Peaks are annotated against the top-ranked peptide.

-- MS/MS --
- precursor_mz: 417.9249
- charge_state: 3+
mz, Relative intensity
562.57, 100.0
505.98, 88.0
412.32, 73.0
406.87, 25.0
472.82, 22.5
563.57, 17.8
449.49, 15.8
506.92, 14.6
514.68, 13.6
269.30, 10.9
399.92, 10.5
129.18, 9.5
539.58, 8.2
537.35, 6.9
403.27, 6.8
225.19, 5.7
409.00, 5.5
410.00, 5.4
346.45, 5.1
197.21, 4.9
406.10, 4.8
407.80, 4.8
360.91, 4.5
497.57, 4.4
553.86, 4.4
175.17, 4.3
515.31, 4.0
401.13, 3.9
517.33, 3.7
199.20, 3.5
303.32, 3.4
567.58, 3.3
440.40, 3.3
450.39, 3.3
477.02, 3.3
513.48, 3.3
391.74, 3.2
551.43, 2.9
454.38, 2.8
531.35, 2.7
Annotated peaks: 175.17 y1, 225.19 b2-NH3, 269.30 y4(2+), 303.32 y2, 399.92 y6(2+), 406.87 b7(2+), 412.32 p-H2O(3+), 449.49 y7(2+), 454.38 b4, 505.98 y8(2+), 537.35 y4, 539.58 b9(2+), 562.57 y9(2+)
Peptide: KLLVFNPHKR, very high, 99%
Modifications: none; Chemical formula: C59H98N18O12; Theoretical neutral mass: 1250.7612 Da; Cleavages seen: 8 of 9; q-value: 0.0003; Stretches of unproven order: F5-N6

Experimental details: The sample was obtained from Chlamydomonas reinhardtii. Sample details: run type: fraction series; strain: UTEX 2337 (cell wall-less); material: whole cells; extract: nuclear extract (CelLytic PN kit); method: size exclusion fractionation (BioSep-SEC-s4000), Orbitrap Fusion; fraction: 34. Peptides were generated by digestion with trypsin. The fragment scans are low resolution (about ±0.5 m/z).